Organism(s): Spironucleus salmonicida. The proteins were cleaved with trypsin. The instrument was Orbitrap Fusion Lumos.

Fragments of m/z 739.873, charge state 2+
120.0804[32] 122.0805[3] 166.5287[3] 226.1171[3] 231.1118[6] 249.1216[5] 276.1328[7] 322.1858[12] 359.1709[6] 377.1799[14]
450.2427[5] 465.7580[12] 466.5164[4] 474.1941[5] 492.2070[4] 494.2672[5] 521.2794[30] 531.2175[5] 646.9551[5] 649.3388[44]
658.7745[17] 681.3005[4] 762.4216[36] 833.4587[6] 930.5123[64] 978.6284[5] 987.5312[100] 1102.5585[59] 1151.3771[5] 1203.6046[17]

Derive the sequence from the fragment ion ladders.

The neutral mass calculated from the precursor m/z 739.873 and charge 2+ is 1477.731 Da.

Here is the y series, read from the C-terminus and starting from water plus a proton (19.018):
y2 322.1858: +303.1680 = a gap (could be F + R, in either order)
y3 450.2427: +128.0569 = Q
y4 521.2794: +71.0367 = A
y5 649.3388: +128.0594 = Q
y6 762.4216: +113.0828 = L/I
y7 833.4587: +71.0371 = A
y8 930.5123: +97.0536 = P
y9 987.5312: +57.0189 = G
y10 1102.5585: +115.0273 = D
y11 1203.6046: +101.0461 = T
From the last y ion to the intact peptide (MH+): 275.13 = a gap (could be F + Q, or K + M(+15.99), in either order)

b-ion ladder, read starting at the N-terminus, from a single proton (1.007):
b? 276.1328: +275.1255 = a gap (could be F + Q, or K + M(+15.99), in either order)
b? 377.1799: +101.0471 = T
b? 492.2070: +115.0271 = D

These steps get as far as <275.1255>TDGPALQAQ<303.1680>, leaving the gaps open. Read L as L or I.

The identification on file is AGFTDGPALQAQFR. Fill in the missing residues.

275.1255 Da is AGF, whose residues add up to 275.127.
303.1680 Da is FR, whose residues add up to 303.170.
The whole peptide comes to 1477.731 Da, against 1477.731 measured.

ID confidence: 99%
Fragment annotation: 322.1858 y2+ | 450.2427 y3+ | 521.2794 y4+ | 649.3388 y5+ | 762.4216 y6+ | 833.4587 y7+ | 930.5123 y8+ | 465.7580 y8++ | 987.5312 y9+ | 494.2672 y9++ | 1102.5585 y10+ | 1203.6046 y11+ | 276.1328 b3+ | 377.1799 b4+ | 492.2070 b5+ | 359.1709 b4-H2O+ | 474.1941 b5-H2O+ | 531.2175 b6-H2O+ | 226.1171 GPA internal | 231.1118 FT-H2O internal | 249.1216 FT internal | 120.0804 imm F